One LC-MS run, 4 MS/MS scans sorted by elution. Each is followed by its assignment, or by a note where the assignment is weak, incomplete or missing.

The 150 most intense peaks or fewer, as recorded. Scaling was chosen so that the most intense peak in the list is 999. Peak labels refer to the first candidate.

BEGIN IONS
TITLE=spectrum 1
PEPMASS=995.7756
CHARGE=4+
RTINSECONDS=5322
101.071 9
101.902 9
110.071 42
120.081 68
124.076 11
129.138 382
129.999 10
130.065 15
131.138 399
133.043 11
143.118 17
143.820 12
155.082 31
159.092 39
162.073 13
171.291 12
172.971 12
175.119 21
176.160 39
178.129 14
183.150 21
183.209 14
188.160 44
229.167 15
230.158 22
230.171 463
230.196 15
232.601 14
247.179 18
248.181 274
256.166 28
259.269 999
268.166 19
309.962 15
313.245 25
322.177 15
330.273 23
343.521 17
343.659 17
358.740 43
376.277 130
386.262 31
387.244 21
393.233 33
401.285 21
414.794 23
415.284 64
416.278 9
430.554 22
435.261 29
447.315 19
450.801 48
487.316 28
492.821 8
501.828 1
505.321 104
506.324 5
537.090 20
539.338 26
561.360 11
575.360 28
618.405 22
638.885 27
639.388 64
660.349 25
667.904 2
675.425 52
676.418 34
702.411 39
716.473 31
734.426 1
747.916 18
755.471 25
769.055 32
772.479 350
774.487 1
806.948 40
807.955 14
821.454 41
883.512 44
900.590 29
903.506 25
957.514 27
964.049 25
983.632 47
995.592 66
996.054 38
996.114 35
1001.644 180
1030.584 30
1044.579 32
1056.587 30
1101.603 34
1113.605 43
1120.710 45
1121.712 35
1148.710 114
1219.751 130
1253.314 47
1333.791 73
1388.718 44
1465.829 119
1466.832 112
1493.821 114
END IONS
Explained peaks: whole tag 230.171, reporter 131.138, reporter 129.138, y5 772.479, b5 1001.644, y1 376.277, b7 1219.751, a10 1465.829, b6 1148.710, b10 1493.821, a10 isotope 1466.832, y2 505.321, b9 1333.791, immonium F 120.081, b3^2+ 415.284, b8^2+ isotope 639.388, y4 675.425, b4^2+ 450.801, b5-18 983.632, a6 1120.710, y6-17 883.512, y10 1388.718, b2^2+ 358.740, immonium W 159.092, a6 isotope 1121.712, b2 716.473, b4 900.590, b8^2+ 638.885, y3 618.405, internal-PGI 268.166, immonium C(cam) 133.043, immonium Q 101.071, y2 isotope 506.324
Best candidate: (+229.16)-K(+229.16)EIATFAGGC(+57.02)FWC(+57.02)M(+15.99)VK(+229.16)PFDEQPGIEK(+229.16) with an M+2 precursor
Certainty: fair, 80%
Lower-ranked matches: (+229.16)-K(+229.16)EIATFAGGC(+57.02)FW(+15.99)C(+57.02)MVK(+229.16)PFDEQPGIEK(+229.16) with an M+2 precursor (speculative, 15%)
The site of the modification is ambiguous.

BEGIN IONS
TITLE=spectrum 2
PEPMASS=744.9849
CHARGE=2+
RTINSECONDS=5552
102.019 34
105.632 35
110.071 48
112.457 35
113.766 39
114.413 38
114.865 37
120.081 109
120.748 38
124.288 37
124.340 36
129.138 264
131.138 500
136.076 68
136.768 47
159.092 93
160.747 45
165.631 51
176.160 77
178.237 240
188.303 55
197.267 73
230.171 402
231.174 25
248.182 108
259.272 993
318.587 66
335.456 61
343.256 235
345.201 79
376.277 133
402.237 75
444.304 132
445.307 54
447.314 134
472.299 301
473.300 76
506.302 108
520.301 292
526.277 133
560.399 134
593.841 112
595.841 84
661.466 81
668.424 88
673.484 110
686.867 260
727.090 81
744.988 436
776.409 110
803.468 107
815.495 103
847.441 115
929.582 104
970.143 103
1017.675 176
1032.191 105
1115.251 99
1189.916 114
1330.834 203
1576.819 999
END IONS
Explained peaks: reporter 131.138, whole tag 230.171, b2 472.299, reporter 129.138, b1 343.256, y2 447.314, y3 560.399, y1 376.277, a2 444.304, y4 673.484, immonium F 120.081, b5 815.495, b4 668.424, b2 isotope 473.300, a2 isotope 445.307, whole tag isotope 231.174
Best candidate: (+229.16)-LEPVFILAK(+229.16) with an M+1 precursor
Certainty: firm, 99%

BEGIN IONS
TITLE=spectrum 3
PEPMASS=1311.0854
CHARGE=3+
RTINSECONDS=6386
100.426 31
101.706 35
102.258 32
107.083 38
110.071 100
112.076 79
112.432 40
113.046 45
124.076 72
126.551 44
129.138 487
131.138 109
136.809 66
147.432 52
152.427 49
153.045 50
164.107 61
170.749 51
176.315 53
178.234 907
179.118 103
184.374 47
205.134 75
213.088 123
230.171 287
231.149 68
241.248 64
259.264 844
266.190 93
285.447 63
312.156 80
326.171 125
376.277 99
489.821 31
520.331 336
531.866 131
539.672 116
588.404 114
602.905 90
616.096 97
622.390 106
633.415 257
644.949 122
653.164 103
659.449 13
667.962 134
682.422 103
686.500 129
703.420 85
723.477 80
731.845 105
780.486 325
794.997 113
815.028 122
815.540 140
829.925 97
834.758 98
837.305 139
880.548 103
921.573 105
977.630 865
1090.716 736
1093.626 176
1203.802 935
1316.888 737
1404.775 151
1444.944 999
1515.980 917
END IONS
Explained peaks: b9 1444.944, b7 1203.802, b10 1515.980, b5 977.630, b8 1316.888, b6 1090.716, reporter 129.138, y3 520.331, y5 780.486, whole tag 230.171, y4 633.415, y8-64 1093.626, y11-64 1404.775, b2 686.500, internal-LPD 326.171, internal-PD 213.088, reporter 131.138, immonium H 110.071, y1 376.277, internal-PDV 312.156
Best candidate: (+229.16)-VK(+229.16)GPHILLQALPDIIEEHPDVM(+15.99)MVFIGSK(+229.16) with an M+1 precursor
Certainty: tentative, 55%
Lower-ranked matches: (+229.16)-VK(+229.16)GPHILLQALPDIIEEHPDVMM(+15.99)VFIGSK(+229.16) with an M+1 precursor (speculative, 35%)
The site of the modification is ambiguous.

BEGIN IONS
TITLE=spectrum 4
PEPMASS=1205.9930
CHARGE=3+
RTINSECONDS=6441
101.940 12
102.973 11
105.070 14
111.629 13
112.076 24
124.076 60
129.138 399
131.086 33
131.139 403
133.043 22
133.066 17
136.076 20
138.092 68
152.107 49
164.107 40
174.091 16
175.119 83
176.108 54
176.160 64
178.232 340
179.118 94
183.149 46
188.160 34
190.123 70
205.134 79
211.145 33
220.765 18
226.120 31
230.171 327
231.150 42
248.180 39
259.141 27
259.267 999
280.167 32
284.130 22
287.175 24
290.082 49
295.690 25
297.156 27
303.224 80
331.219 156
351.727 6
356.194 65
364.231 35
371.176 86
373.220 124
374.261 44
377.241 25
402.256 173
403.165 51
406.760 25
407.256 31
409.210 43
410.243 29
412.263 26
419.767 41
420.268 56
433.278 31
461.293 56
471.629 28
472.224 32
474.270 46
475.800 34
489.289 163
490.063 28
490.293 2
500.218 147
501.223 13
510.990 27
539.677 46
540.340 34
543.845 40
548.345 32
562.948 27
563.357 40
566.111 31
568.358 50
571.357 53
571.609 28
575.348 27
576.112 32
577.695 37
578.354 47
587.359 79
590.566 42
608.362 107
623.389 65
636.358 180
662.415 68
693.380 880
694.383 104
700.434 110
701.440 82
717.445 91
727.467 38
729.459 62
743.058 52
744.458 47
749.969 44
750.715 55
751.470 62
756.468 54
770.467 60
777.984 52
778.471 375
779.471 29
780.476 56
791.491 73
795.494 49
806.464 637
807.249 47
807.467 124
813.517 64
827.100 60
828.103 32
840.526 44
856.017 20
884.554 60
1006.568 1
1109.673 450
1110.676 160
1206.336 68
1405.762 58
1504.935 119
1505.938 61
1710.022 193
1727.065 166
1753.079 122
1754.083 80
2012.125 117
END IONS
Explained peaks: b5 693.380, b6 806.464, y10 1109.673, reporter 131.139, reporter 129.138, a6 778.471, whole tag 230.171, y13 1710.022, b4 636.358, b2 402.256, b3 489.289, y10 isotope 1110.676, b1 331.219, internal-PLC(+57.02)E 500.218, b6 isotope 807.467, y3 373.220, y6 700.434, a4 608.362, b5 isotope 694.383, internal-PLC(+57.02) 371.176, y1 175.119, y6 isotope 701.440, a1 303.224, y5 587.359, y3-17 356.194, y7 813.517, y8 884.554, a6 2nd isotope 780.476, a3 461.293, internal-LC(+57.02)E 403.165, y4 474.270, a2 374.261, internal-PQAL 410.243, a6 isotope 779.471, internal-PQA 297.156, y2-17 259.141, immonium C(cam) 133.043, internal-PLC(+57.02)E isotope 501.223, b3 isotope 490.293
Best candidate: (+229.16)-TASFGIPLC(+57.02)ELANWDENK(+229.16)PQALILTPTR with an M+2 precursor
Certainty: good, 90%
Lower-ranked matches: (+229.16)-TASFGIPLC(+57.02)ELADWDENK(+229.16)PQALILTPTR with an M+1 precursor (speculative, 5%)
More than one sequence is compatible with the scan.

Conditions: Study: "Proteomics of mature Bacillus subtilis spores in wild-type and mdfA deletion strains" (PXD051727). Origin (species): Bacillus subtilis PY79. Proteins were cut into peptides with trypsin. The instrument in this experiment was Orbitrap Fusion.